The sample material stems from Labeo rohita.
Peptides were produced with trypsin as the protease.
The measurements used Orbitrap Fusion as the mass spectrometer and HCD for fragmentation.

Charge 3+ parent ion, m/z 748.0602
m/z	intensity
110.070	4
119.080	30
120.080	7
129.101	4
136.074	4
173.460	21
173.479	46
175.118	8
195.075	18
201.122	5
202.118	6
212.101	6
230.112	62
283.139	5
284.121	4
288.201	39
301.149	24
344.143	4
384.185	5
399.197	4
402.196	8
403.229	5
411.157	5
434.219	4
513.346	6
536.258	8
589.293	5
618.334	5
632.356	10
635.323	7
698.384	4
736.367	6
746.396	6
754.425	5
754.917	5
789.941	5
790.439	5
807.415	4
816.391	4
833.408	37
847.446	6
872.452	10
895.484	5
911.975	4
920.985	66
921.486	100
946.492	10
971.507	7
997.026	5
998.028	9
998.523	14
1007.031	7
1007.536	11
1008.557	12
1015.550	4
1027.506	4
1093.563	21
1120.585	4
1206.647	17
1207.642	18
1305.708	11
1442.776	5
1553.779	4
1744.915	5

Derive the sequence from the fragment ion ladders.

For the precursor at m/z 748.0602 in charge state 3+, the neutral mass is 2241.159 Da.

y series (read from the C-terminus; start 19.018, water plus a proton):
y1 175.118: +156.100 = R
y2 288.201: +113.083 = L/I
y3 403.229: +115.028 = D
y ion 589.293: +186.064 = a gap consistent with W, or A + D, or E + G
y ion 736.367: +147.074 = F
y ion 833.408: +97.041 = P
y ion 946.492: +113.084 = L/I
y ion 1093.563: +147.071 = F
y ion 1206.647: +113.084 = L/I
y ion 1305.708: +99.061 = V
y ion 1442.776: +137.068 = H
Mass difference, last y ion to MH+: 799.39 = a stretch that the mass alone does not identify

b series, read from the N-terminus, starting from a proton (1.007):
b2 230.112: +229.105 = a gap consistent with Q + T
b3 301.149: +71.037 = A
b4 402.196: +101.047 = T

Given the precursor mass, the b ion at 402.196 and the y ion at 1442.776 break bonds that are 398.20 apart: a stretch that the mass alone does not identify

What the steps support is {229.105}AT{398.20}HVLFLPF{186.064}DLR; they leave the rest open. Leu and Ile weigh the same, so both are written L.

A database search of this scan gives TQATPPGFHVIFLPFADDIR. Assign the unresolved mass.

TQ accounts for the 229.105 gap (calc. 229.106).
PPGF accounts for the 398.20 gap (calc. 398.195).
AD accounts for the 186.064 gap (calc. 186.064).
The whole peptide comes to 2241.158 Da, against 2241.159 measured.

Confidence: 99%
Ion assignments:
175.118  y1
288.201  y2
403.229  y3
202.118  y3 2+
589.293  y5
736.367  y6
833.408  y7
946.492  y8
1093.563  y9
1206.647  y10
1305.708  y11
1442.776  y12
872.452  y15 2+
920.985  y16 2+
971.507  y17 2+
1007.031  y18 2+
230.112  b2
301.149  b3
402.196  b4
816.391  y7-NH3
911.975  y16-H2O 2+
998.028  y18-H2O 2+
998.523  y18-NH3 2+
212.101  b2-H2O
283.139  b3-H2O
284.121  b3-NH3
384.185  b4-H2O
344.143  DDI internal
536.258  PPGFH internal
635.323  PPGFHV internal
110.070  immonium H
120.080  immonium F
921.486  y16 2+ iso1
1007.536  y18 2+ iso1
1207.642  y10 iso1